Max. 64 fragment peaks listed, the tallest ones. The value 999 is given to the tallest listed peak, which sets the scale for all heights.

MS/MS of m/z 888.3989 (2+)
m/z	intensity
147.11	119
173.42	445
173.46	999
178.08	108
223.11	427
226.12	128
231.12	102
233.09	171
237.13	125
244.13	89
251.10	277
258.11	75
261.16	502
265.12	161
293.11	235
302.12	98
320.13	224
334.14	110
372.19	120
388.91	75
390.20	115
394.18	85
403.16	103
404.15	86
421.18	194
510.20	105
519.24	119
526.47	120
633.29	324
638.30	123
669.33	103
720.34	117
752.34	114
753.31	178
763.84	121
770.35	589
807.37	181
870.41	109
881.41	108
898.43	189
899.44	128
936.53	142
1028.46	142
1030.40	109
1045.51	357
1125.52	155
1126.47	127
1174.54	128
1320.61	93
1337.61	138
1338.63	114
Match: YSSTYEFKHNEENK
Confidence in the match: 0.99
Other possibilities: -
Formula: C78H110N20O28
Precursor error: +1.9 ppm
Share of listed intensity explained: 53%
Bonds covered: 11 of 13
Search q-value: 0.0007
Organism: Fusobacterium nucleatum
Neutral mass: 1774.783 Da
Residues the ladder does not order: Y1-S2, S3-T4
What each peak is:
147.11	119	y1
173.42	445	?
173.46	999	?
178.08	108	?
223.11	427	a2
226.12	128	?
231.12	102	?
233.09	171	b2-18
237.13	125	?
244.13	89	y2-17
251.10	277	b2
258.11	75	?
261.16	502	y2
265.12	161	?
293.11	235	internal-YE
302.12	98	?
320.13	224	b3-18
334.14	110	?
372.19	120	y3-18
388.91	75	?
390.20	115	y3
394.18	85	?
403.16	103	?
404.15	86	?
421.18	194	b4-18
510.20	105	?
519.24	119	y4
526.47	120	?
633.29	324	y5
638.30	123	?
669.33	103	?
720.34	117	?
752.34	114	y6-18
753.31	178	y6-17
763.84	121	?
770.35	589	y6
807.37	181	?
870.41	109	?
881.41	108	y7-17
898.43	189	y7
899.44	128	?
936.53	142	?
1028.46	142	?
1030.40	109	?
1045.51	357	y8
1125.52	155	b9-18
1126.47	127	b9-17
1174.54	128	y9
1320.61	93	?
1337.61	138	y10
1338.63	114	?

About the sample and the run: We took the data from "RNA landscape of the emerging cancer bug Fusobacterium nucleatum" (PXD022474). The sample is from Fusobacterium nucleatum subsp. nucleatum ATCC 23726. Sample conditions: strain: ATCC 23726. The digestion used trypsin. For these measurements the instrument was Orbitrap Fusion and fragmentation was done by HCD.